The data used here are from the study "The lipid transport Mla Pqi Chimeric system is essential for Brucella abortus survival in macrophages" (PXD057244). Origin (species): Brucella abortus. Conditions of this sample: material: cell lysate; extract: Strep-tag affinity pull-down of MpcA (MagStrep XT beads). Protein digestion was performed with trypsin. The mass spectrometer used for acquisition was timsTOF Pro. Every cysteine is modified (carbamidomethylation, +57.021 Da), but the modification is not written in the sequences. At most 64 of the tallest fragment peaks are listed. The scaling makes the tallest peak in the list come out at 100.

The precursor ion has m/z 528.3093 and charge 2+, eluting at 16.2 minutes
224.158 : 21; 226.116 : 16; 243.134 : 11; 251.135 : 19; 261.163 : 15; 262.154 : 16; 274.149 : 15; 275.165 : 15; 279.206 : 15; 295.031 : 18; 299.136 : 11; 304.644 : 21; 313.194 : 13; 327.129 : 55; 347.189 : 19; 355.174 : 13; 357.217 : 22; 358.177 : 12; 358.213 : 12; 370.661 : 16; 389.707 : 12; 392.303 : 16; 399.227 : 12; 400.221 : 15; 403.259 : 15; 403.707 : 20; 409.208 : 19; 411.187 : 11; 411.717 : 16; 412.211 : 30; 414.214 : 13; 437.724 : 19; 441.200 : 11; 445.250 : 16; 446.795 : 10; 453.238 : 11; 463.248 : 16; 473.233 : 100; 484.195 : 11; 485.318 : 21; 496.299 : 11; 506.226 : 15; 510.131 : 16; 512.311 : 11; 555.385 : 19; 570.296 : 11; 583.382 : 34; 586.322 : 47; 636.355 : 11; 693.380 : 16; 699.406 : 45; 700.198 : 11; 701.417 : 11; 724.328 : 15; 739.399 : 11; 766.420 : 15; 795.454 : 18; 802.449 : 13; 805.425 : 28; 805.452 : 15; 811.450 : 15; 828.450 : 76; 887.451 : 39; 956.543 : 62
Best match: VKELLPDNK - 0.99
Formula: C47H82N12O15; Calculated mass: 1054.6023 Da; Mass error: +1.7 ppm; Bond coverage: 6 of 8; Measured neutral mass: 1054.604 Da; Order not fixed by the main ion series: P6-D7, N8-K9
Peak labels: 473.233: y4, 586.322: y5, 699.406: y6, 828.450: y7, 956.543: y8, 357.217: b3, 583.382: b5, 795.454: b7, 358.177: y3-18, 555.385: a5, 327.129: int(PDN)